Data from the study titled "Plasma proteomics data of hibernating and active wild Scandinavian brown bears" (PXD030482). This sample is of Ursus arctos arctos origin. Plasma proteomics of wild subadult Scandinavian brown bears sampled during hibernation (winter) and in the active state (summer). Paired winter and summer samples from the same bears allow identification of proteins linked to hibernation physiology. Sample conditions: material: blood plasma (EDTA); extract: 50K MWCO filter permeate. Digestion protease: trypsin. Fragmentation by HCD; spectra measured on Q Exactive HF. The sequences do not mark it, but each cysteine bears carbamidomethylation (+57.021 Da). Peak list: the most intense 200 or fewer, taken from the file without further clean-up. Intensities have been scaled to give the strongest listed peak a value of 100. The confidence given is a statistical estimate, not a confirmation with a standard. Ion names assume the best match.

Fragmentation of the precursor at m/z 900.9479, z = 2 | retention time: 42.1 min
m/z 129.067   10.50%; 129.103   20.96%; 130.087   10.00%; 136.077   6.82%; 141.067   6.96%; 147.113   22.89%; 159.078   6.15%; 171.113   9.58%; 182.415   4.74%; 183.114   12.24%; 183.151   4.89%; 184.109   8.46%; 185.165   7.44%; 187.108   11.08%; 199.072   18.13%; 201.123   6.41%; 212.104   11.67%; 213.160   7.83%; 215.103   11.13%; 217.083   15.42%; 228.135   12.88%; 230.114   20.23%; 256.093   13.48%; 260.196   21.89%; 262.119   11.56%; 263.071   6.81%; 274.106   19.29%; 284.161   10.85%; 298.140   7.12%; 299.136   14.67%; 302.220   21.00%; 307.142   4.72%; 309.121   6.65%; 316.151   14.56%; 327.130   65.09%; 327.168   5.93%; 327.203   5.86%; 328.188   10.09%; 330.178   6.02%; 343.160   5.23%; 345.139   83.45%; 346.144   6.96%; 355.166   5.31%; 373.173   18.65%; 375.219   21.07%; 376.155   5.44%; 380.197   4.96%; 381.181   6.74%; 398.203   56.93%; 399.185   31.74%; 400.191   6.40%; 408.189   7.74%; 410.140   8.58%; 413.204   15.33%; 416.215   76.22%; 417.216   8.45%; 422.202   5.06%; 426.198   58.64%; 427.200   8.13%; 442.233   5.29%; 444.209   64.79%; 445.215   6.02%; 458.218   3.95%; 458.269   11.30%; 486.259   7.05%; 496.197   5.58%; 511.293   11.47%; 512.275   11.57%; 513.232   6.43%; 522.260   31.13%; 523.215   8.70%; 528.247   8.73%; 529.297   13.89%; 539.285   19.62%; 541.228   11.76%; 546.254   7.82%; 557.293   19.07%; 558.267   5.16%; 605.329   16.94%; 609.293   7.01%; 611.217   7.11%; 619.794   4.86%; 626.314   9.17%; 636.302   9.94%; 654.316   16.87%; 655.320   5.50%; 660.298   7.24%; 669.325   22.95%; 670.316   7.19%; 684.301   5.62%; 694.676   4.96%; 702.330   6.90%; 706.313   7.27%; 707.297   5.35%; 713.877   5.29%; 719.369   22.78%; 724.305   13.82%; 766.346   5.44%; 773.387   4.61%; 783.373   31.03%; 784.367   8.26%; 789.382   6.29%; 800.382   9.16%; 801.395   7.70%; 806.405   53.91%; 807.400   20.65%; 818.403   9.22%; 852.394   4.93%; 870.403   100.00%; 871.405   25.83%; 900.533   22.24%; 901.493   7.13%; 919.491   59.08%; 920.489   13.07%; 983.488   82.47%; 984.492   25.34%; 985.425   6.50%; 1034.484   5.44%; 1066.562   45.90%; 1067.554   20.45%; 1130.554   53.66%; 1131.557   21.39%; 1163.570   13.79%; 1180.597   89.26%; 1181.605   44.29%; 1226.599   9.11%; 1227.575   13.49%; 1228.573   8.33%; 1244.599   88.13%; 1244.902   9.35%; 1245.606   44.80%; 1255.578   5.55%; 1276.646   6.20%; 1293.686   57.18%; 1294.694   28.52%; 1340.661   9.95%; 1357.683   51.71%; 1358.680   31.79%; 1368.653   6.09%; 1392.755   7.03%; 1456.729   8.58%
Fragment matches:
  147.113 y1 +K
  260.196 y2 +L
  522.260 y4 +M[Oxidation]D
  669.325 y5 +F
  783.373 y6 +N
  870.403 y7 +S
  983.488 y8 +L
  1130.554 y9 +F
  1244.599 y10 +N
  1357.683 y11 +I
  129.067 b2 +AG
  230.114 b3 +T
  345.139 b4 +D
  444.209 b5 +V
  557.293 b6 +I
  818.403 b8 +NF
  129.103 y1-H2O
  130.087 y1-NH3
  605.329 y5-CH4SO
  719.369 y6-CH4SO
  766.346 y6-NH3
  806.405 y7-CH4SO
  852.394 y7-H2O
  919.491 y8-CH4SO
  1066.562 y9-CH4SO
  1180.597 y10-CH4SO
  1227.575 y10-NH3
  1293.686 y11-CH4SO
  1340.661 y11-NH3
  1392.755 y12-CH4SO
  212.104 b3-H2O
  327.130 b4-H2O
  426.198 b5-H2O
  539.285 b6-H2O
  416.215 a5
  529.297 a6
  141.067 GT-H2O internal
  159.078 GT internal
  183.114 LS-H2O internal
  185.165 VI-CO internal
  187.108 DV-CO internal
  199.072 TD-H2O internal
  201.123 LS internal
  213.160 VI internal
  215.103 DV internal
  217.083 TD internal
  228.135 IN internal
  256.093 GTD-H2O internal
  262.119 NF internal
  263.071 M[Oxidation]D internal
  274.106 GTD internal
  298.140 TDV-H2O internal
  316.151 TDV internal
  327.203 VIN internal
  328.188 DVI internal
  373.173 GTDV internal
  376.155 M[Oxidation]DL internal
  410.140 FM[Oxidation]D internal
  346.144 b4 isotope
  417.216 a5 isotope
  427.200 b5-H2O isotope
  445.215 b5 isotope
  871.405 y7 isotope
  920.489 y8-CH4SO isotope
  984.492 y8 isotope
  1131.557 y9 isotope
  1181.605 y10-CH4SO isotope
  1228.573 y10-NH3 isotope
  1245.606 y10 isotope
  1294.694 y11-CH4SO isotope
  1358.680 y11 isotope
Best candidate: AGTDVINFLSNFM[Oxidation]DLK
Posterior probability: 99%
Modifications: oxidation on M13 | Chemical formula: C80H125N19O26S | Precursor mass error: +2.7 ppm | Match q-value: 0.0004 | Residues whose order the peaks leave open: A1-G2, M13-D14